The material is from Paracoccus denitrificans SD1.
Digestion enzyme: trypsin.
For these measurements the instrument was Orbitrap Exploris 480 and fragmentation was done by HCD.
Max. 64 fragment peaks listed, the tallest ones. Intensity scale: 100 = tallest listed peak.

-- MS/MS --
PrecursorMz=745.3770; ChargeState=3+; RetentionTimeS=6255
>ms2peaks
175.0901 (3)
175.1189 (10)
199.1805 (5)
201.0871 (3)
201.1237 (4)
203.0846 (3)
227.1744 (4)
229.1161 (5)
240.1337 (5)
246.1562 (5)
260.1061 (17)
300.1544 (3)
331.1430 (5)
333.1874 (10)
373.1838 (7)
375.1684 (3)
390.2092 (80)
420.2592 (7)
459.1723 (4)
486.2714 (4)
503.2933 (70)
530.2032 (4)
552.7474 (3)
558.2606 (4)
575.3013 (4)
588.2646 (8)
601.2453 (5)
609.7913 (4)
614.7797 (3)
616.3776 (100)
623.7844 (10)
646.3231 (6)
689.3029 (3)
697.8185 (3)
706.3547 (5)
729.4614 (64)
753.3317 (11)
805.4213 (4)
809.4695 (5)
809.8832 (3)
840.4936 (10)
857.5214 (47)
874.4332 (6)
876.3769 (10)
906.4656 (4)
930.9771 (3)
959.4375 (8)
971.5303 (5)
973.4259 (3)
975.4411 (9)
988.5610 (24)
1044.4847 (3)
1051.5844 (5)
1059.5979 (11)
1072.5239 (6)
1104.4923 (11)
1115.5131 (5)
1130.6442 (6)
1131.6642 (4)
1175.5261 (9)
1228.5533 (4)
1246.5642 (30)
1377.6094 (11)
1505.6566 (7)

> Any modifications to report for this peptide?
Yes, deamidation on N7.

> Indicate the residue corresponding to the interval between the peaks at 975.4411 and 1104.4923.
The gap equals 129.0512 and corresponds to glutamate (E), which has a residue mass of 129.0426.

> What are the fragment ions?
175.1189 y(1), 246.1562 y(2), 333.1874 y(3), 390.2092 y(4), 503.2933 y(5), 616.3776 y(6), 729.4614 y(7), 857.5214 y(8), 988.5610 y(9), 1059.5979 y(10), 1130.6442 y(11), 375.1684 b(3), 646.3231 b(6), 876.3769 b(8), 975.4411 b(9), 1104.4923 b(10), 552.7474 b(10)++, 1175.5261 b(11), 588.2646 b(11)++, 1246.5642 b(12), 623.7844 b(12)++, 1377.6094 b(13), 689.3029 b(13)++, 1505.6566 b(14), 753.3317 b(14)++, 809.8832 b(15)++, 373.1838 y(4)-NH3, 486.2714 y(5)-NH3, 840.4936 y(8)-NH3, 420.2592 y(8)-H2O++, 971.5303 y(9)-NH3, 558.2606 b(5)-NH3, 1228.5533 b(12)-H2O, 614.7797 b(12)-H2O++, 175.0901 internal AM-CO, 199.1805 internal II-CO, 201.0871 internal EA, 201.1237 internal LS, 203.0846 internal AM, 227.1744 internal II, 229.1161 internal DL, 260.1061 internal MQ, 300.1544 internal VEA, 331.1430 internal AMQ, 459.1723 internal N[Deamidated]DVE

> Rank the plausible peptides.
MKDLSAN[Deamidated]DVEAAMQIILGSAR, strong

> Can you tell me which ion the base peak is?
You are looking at y(6) at m/z 616.3776, which corresponds to the last 6 residues (ILGSAR), charge 1+.

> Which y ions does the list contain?
y1, y2, y3, y4, y5, y6, y7, y8, y9, y10 and y11.

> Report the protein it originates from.
Large ribosomal subunit protein uL11 (rplK, A1B011), residues 122 to 142.